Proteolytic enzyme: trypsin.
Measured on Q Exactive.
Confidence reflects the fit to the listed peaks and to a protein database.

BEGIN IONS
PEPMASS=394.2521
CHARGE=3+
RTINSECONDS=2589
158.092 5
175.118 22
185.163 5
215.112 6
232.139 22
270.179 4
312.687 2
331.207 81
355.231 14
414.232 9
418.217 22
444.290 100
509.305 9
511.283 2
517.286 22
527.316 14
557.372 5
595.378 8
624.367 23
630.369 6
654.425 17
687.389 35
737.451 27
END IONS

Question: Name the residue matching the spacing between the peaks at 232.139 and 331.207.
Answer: Gap: 99.068 | Match: valine (V) | Residue mass: 99.068

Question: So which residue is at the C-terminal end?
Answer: Arginine, written R.

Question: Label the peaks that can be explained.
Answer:
175.118  y1 +R
232.139  y2 +G
331.207  y3 +V
444.290  y4 +I
557.372  y5 +L
654.425  y6 +P
527.316  b5
624.367  b6 +P
312.687  b6++
737.451  b7 +L
158.092  y1-NH3
215.112  y2-NH3
509.305  b5-H2O
270.179  int(IVG)
414.232  int(GKLD)

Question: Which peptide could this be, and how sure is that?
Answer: IGKLDPLIVGR (0.99)

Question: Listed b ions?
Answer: b5, b6 and b7.